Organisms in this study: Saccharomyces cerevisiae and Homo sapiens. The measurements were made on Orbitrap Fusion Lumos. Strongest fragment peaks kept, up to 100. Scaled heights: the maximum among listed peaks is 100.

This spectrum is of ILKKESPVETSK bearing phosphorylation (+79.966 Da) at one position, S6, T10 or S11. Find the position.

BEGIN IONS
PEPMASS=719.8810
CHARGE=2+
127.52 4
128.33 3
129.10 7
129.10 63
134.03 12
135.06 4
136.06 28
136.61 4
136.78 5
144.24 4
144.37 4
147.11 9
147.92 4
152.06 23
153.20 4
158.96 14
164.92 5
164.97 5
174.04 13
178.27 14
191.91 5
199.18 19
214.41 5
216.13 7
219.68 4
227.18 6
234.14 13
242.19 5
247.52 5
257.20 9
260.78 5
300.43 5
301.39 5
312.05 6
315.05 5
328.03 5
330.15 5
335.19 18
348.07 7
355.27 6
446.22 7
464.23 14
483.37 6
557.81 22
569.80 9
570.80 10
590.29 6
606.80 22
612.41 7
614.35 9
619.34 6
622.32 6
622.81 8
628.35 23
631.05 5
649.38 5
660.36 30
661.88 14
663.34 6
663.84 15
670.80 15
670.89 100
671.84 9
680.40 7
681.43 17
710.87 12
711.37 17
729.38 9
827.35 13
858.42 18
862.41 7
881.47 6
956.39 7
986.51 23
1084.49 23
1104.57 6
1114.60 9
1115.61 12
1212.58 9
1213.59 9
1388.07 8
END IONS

ILKKES[Phospho]PVETSK, with S6 as the site. Ion(s) y3 at 335.19, y4 at 464.23 and y6 at 660.36: match for S6, no match for T10. S6 accounts for y3 at 335.19, y4 at 464.23 and y6 at 660.36, which S11 cannot do.

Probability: 0.99
Matched peaks: y1-H2O 129.10 | y1 147.11 | a2 199.18 | y2-H2O 216.13 | b2 227.18 | y2 234.14 | LK internal 242.19 | KK internal 257.20 | y3 335.19 | b3 355.27 | y4-H2O 446.22 | y4 464.23 | b4 483.37 | y10-H3PO4²⁺ 557.81 | y10²⁺ 606.80 | b5 612.41 | y11-H3PO4²⁺ 614.35 | y6 660.36 | y11²⁺ 663.34 | prec-H3PO4²⁺ 670.89 | b6-H3PO4 681.43 | prec-H2O²⁺ 710.87 | prec-NH3²⁺ 711.37 | y7-H3PO4 729.38 | y7 827.35 | y8 956.39 | y9-H3PO4 986.51 | y9 1084.49 | b9 1104.57 | y10-H3PO4 1114.60 | y10-H3PO4 M+1 1115.61 | y10 1212.58 | y10 M+1 1213.59